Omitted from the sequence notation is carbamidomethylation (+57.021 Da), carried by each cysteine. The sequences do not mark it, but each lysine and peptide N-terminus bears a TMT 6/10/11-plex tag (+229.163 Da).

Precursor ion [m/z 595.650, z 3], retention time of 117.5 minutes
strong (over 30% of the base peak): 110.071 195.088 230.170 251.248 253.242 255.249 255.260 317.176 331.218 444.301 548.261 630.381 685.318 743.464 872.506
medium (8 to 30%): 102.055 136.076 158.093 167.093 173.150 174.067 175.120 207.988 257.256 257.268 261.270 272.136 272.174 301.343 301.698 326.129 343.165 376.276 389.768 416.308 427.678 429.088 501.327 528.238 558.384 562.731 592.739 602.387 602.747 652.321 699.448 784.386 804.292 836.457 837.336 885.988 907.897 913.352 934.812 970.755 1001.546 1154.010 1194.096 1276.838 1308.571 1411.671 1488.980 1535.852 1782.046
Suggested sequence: TLWLEEVHGMANR
Confidence: 99%
Modified residues: only the fixed ones | Calculated monoisotopic mass: 1783.9242 Da | Matched intensity: 50% | Cleavages seen: 9 of 12 | Protein: Aspartate aminotransferase (A0A3Q2FD41) | Residues: 336-348 | Observed mass: 1783.928 Da
Fragment annotation:
175.120  y1+
548.261  y5+
685.318  y6+
343.165  y6++
784.386  y7+
331.218  b1+
444.301  b2+
630.381  b3+
743.464  b4+
872.506  b5+
1001.546  b6+
158.093  y1-NH3+
272.136  y2-NH3+
416.308  a2+
602.387  a3+
167.093  internal HG-CO
195.088  internal HG
326.129  internal HGM
102.055  imm(E)
110.071  imm(H)
230.170  cleaved tag

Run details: The sample analysed here came from Cyprinodon variegatus. The sample: run type: fraction series; material: liver; sex: male; TMT mix: 5 ethinyl estradiol 100 ng/L pools and 5 solvent control (DMSO) pools; time: 7 days exposure. Enzymatic digestion was performed using trypsin. For these measurements the instrument was LTQ Orbitrap Elite.